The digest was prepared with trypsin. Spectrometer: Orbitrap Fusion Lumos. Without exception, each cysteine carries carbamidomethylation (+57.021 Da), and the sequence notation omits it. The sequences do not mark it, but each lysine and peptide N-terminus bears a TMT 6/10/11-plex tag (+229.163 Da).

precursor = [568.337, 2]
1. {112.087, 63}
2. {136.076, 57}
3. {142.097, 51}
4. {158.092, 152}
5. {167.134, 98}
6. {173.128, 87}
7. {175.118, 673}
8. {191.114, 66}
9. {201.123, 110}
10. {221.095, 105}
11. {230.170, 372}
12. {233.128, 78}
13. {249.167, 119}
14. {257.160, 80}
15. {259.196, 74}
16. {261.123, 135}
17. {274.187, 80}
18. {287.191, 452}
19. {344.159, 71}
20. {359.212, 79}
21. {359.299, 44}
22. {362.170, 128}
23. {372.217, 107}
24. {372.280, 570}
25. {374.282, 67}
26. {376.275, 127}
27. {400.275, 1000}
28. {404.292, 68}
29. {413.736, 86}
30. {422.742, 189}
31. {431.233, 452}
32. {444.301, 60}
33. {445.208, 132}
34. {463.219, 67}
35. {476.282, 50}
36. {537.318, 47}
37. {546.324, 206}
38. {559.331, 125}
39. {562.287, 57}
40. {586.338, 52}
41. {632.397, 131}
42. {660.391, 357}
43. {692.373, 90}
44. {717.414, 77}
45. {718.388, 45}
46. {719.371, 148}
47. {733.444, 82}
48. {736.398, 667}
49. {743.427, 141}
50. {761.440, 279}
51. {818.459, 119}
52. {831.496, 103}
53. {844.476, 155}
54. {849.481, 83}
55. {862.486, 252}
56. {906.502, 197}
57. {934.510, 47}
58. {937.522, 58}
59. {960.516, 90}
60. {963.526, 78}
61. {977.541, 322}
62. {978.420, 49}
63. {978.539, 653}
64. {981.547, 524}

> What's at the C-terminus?
R (arginine).

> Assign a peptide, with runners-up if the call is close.
GIPYTTVR
Reliability: 0.98

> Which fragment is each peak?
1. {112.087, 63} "R-NH3 immonium"
2. {136.076, 57} "Y immonium"
3. {142.097, 51} "none"
4. {158.092, 152} "y1-NH3"
5. {167.134, 98} "none"
6. {173.128, 87} "internal-TV-CO"
7. {175.118, 673} "y1"
8. {191.114, 66} "none"
9. {201.123, 110} "internal-TV"
10. {221.095, 105} "none"
11. {230.170, 372} "whole tag"
12. {233.128, 78} "internal-PY-CO"
13. {249.167, 119} "none"
14. {257.160, 80} "y2-NH3"
15. {259.196, 74} "a1"
16. {261.123, 135} "internal-PY"
17. {274.187, 80} "y2"
18. {287.191, 452} "b1"
19. {344.159, 71} "internal-PYT-H2O"
20. {359.212, 79} "none"
21. {359.299, 44} "none"
22. {362.170, 128} "internal-PYT"
23. {372.217, 107} "none"
24. {372.280, 570} "a2"
25. {374.282, 67} "none"
26. {376.275, 127} "none"
27. {400.275, 1000} "b2"
28. {404.292, 68} "none"
29. {413.736, 86} "none"
30. {422.742, 189} "none"
31. {431.233, 452} "none"
32. {444.301, 60} "none"
33. {445.208, 132} "none"
34. {463.219, 67} "internal-PYTT"
35. {476.282, 50} "y4"
36. {537.318, 47} "none"
37. {546.324, 206} "none"
38. {559.331, 125} "parent-H2O++"
39. {562.287, 57} "internal-PYTTV"
40. {586.338, 52} "none"
41. {632.397, 131} "a4"
42. {660.391, 357} "b4"
43. {692.373, 90} "none"
44. {717.414, 77} "none"
45. {718.388, 45} "y6-H2O"
46. {719.371, 148} "y6-NH3"
47. {733.444, 82} "a5"
48. {736.398, 667} "y6"
49. {743.427, 141} "b5-H2O"
50. {761.440, 279} "b5"
51. {818.459, 119} "none"
52. {831.496, 103} "none"
53. {844.476, 155} "b6-H2O"
54. {849.481, 83} "y7"
55. {862.486, 252} "b6"
56. {906.502, 197} "none"
57. {934.510, 47} "none"
58. {937.522, 58} "none"
59. {960.516, 90} "none"
60. {963.526, 78} "none"
61. {977.541, 322} "none"
62. {978.420, 49} "none"
63. {978.539, 653} "none"
64. {981.547, 524} "none"

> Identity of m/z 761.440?
The ion observed at m/z 761.440 is b5. It represents the first 5 residues (GIPYT), charge 1+.

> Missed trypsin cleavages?
It has none.